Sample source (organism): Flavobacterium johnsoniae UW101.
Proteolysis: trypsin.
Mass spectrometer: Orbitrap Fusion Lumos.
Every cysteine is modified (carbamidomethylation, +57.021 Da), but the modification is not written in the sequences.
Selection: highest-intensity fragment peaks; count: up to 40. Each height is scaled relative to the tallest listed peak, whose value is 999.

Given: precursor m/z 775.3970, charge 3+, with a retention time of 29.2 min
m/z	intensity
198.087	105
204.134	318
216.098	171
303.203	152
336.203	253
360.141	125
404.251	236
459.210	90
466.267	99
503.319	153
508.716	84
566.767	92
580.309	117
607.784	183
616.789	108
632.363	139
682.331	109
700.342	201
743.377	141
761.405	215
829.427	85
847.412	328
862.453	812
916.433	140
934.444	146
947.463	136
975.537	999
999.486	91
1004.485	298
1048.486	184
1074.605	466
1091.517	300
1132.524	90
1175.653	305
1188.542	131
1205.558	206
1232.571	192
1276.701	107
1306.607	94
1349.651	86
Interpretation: VVHGGSYFSNTTVITEEVKEK - 99%
Chemical formula: C103H162N26O35; Monoisotopic mass: 2323.1696 Da; Matched intensity: 68%; Backbone bonds with an ion: 13 of 20; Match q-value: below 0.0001; Protein's organism: Flavobacterium johnsoniae; Precursor neutral mass: 2323.169 Da; Residues whose order the peaks leave open: V1-H3, G4-Y7, K19-K21
Marked peaks:
internal NT-H2O: 198.087
internal NT: 216.098
b3: 336.203
internal TEE: 360.141
y3: 404.251
internal TEEV: 459.210
y4: 503.319
b12-H2O++: 616.789
y5: 632.363
b7-H2O: 682.331
b7: 700.342
y6: 761.405
b8: 847.412
y7: 862.453
b9-H2O: 916.433
b9: 934.444
y8: 975.537
b10: 1048.486
y9: 1074.605
y10: 1175.653
b12-H2O: 1232.571
y11: 1276.701
b13: 1349.651
Further peaks fit a co-eluting peptide: GANTNSGGFYNYVGK [z=2] - y2 204.134, y3 303.203, y4 466.267, y5 580.309, y6 743.377, y8 947.463, y9 1004.485, y10 1091.517, y11 1205.558, y12 1306.607